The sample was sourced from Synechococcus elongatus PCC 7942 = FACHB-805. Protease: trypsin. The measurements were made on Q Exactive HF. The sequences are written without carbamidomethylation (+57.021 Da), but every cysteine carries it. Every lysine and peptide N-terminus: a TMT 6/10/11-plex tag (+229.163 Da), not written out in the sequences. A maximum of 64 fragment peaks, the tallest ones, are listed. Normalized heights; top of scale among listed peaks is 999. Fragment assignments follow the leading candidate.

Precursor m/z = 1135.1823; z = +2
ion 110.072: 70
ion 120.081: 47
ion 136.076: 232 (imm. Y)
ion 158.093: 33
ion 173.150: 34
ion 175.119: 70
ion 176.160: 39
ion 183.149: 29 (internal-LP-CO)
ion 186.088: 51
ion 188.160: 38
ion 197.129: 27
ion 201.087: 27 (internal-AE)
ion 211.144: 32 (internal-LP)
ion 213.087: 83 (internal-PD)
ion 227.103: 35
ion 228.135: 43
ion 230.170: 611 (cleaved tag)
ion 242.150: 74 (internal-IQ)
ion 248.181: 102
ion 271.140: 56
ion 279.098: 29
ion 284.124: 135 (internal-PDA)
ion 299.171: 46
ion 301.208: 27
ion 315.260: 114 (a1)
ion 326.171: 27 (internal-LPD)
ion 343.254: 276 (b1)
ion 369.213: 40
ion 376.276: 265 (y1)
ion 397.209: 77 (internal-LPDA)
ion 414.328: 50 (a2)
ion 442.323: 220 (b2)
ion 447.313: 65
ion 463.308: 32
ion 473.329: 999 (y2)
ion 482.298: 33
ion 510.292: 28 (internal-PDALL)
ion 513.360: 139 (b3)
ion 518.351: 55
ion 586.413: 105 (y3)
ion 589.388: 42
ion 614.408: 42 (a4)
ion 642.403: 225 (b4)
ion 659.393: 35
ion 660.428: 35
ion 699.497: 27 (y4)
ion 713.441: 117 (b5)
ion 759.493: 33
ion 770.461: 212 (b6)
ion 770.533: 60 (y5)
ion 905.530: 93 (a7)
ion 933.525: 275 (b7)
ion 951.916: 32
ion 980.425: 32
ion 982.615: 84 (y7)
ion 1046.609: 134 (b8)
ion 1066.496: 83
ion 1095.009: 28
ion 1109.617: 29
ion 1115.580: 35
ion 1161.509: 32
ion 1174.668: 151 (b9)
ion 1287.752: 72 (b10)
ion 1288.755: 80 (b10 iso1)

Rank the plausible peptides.
LVAEAGYIQLPDALLPK
How sure: firm, 99%